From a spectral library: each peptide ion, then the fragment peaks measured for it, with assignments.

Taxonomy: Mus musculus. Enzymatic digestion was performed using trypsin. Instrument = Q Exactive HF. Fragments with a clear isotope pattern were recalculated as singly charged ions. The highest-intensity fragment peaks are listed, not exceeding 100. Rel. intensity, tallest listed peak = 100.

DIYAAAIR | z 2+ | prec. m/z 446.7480
141.102 4
147.113 3
149.023 23
149.045 1
156.102 5
157.133 1
158.092 3 y1-NH3
167.034 3
167.055 1
167.081 1
175.119 18 y1
183.113 3
201.123 84 a2
204.134 5
207.113 9 int. YA-CO
223.064 1
225.043 1
229.118 12 b2
229.129 2
233.095 1
235.107 7 int. YA
240.134 3
243.133 1
246.156 5
260.196 3
271.176 4 y2-NH3
283.143 9
288.202 1 y2
306.145 4 int. YAA
317.193 13
342.018 1
342.213 1 y3-NH3
343.015 1
351.166 4
359.028 9
359.240 7 y3
360.028 11
361.025 13
367.197 8
377.181 3 int. YAAA
392.181 1 b3
428.224 4
430.277 33 y4
466.266 2
482.261 5
491.246 2
501.314 50 y5
532.271 2
577.276 14
581.292 7
593.366 4
604.340 1
613.299 2
646.368 3
664.377 100 y6
669.331 1
707.325 1
721.424 2
728.363 3
778.444 20
892.522 5
Reliability: very high

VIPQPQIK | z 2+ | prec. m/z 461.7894
141.102 2
145.086 3
147.113 7 y1
149.045 4
157.134 5
158.093 1
159.113 3
165.055 1
167.056 2
169.134 1
173.129 1
175.119 9
182.081 4
185.165 41 a2
187.144 7
195.088 1
198.124 6 int. PQ-CO
199.071 1
201.124 1
207.113 2
213.160 10 b2
215.139 2
225.043 1
225.099 5
226.119 28 int. PQ
239.103 2
239.150 2
244.166 1
258.145 2
260.197 3 y2
301.674 1
339.202 10 int. IPQ
341.018 6
347.201 4 y6-NH3++
359.029 45
429.089 18
434.215 4
445.259 6
451.230 5 int. PQPQ
453.215 1
453.270 8
455.587 2
485.308 76 y4
499.199 1
564.316 2 int. PQPQI
573.310 1
577.298 1
596.338 6 y5-NH3
600.385 6
675.383 1
678.316 1
699.452 6
708.335 8
710.421 100 y6
736.314 2
786.484 13
796.469 3
822.486 3
1253.589 39
Reliability: high

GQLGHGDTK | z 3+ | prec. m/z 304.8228
141.066 6
143.118 4
147.113 25 y1
149.133 2
152.034 17
152.300 1
157.134 3
158.399 1
167.093 12
169.061 18 b2-NH3
175.120 28
176.854 1
177.164 2
177.405 1
178.062 2
183.114 3
186.088 15 b2
186.621 1
193.055 3
195.088 21
197.129 17
199.109 2
199.170 10
200.140 3
204.134 3
204.887 2
212.140 3
213.124 3
216.106 21
219.211 3
225.123 4
228.912 1
230.104 8
230.150 15 y2-H2O
230.636 1
231.134 3 y2-NH3
231.609 14
237.124 6
237.222 2
240.146 1
248.161 100 y2
259.243 38
272.172 44
287.238 9
296.198 10
303.178 5
310.115 25 int. HGD
313.225 5
332.100 13
364.190 6 y7++
367.137 23 int. GHGD
369.189 2
369.225 13
386.239 4
391.209 12
414.211 14
419.206 8
419.601 3
419.707 12 y8-NH3++
420.210 24 y4
432.223 4
443.296 3
462.211 3
466.560 3
476.226 8 b5-NH3
480.221 29
490.205 11
501.304 10
525.242 3
543.255 5
549.408 6
557.269 21 y5
579.253 4
587.285 2
591.253 43
598.355 4
614.292 37 y6
631.249 34
732.459 2
878.402 30
Reliability: very high